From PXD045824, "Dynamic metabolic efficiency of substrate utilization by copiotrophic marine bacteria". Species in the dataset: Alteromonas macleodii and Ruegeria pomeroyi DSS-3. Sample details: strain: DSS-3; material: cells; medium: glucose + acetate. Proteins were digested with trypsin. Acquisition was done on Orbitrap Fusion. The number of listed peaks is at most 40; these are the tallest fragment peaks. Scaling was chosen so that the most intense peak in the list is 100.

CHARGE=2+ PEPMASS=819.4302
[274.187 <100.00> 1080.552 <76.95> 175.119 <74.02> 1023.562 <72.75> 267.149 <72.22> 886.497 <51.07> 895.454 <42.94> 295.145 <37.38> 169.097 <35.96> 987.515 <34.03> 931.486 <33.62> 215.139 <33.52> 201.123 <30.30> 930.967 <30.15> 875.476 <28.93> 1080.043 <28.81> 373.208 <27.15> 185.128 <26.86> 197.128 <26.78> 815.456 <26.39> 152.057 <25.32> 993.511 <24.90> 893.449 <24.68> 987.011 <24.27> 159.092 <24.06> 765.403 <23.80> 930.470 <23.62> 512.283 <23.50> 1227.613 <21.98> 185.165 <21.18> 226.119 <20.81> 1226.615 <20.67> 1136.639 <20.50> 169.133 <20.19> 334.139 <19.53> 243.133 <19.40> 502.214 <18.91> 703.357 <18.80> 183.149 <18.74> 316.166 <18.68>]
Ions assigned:
175.119: y1 +R
274.187: y2 +V
815.456: y7
886.497: y8 +A
1023.562: y9 +H
512.283: y9^2
1136.639: y10 +I
502.214: b5
Call: GDESLIHALLAEDVR, 0.90
PTMs: none | Elemental formula: C70H116N20O25 | Theoretical neutral mass: 1636.8420 Da | Precursor mass error: +2.3 ppm | Matched intensity: 29% | Bonds covered: 6 of 14 | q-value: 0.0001 | From protein: SnoaL-like domain-containing protein (SPO3393, Q5LN19) | Position in protein: 15-29 | Organism: Ruegeria pomeroyi | Order taken from the database: G1-L5, L9-D13